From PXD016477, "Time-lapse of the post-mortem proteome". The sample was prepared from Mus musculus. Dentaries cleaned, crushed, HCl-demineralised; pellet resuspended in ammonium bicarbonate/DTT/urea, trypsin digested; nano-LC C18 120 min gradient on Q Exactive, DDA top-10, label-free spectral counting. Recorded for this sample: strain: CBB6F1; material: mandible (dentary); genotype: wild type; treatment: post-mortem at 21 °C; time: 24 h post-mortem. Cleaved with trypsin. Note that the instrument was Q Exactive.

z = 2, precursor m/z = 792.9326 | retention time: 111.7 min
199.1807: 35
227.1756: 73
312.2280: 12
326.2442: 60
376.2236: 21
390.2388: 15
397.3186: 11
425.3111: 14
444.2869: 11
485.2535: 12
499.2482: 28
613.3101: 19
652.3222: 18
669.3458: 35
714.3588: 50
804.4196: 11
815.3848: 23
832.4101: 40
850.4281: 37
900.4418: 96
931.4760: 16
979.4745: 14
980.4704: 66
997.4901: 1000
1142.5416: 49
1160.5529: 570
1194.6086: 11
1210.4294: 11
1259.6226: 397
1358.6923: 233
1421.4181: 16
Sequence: LLVVYPWTQRYF
How sure: firm, 99%
Theoretical neutral mass: 1583.8500 Da; Mass error: +0.4 ppm; Bonds covered: 8 of 11; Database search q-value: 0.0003; Termini: one end was not made by the enzyme; Residues whose order the peaks leave open: R10-F12
Assigned peaks:
* 199.18 = a2
* 227.18 = b2
* 312.23 = internal LVV
* 326.24 = b3
* 397.32 = a4
* 425.31 = b4
* 485.25 = y3
* 499.25 = y7(2+)
* 613.31 = y4
* 669.35 = internal PWTQR
* 714.36 = y5
* 832.41 = internal PWTQRY
* 900.44 = y6
* 979.47 = y7-H2O
* 980.47 = y7-NH3
* 997.49 = y7
* 1142.54 = y8-H2O
* 1160.55 = y8
* 1259.62 = y9
* 1358.69 = y10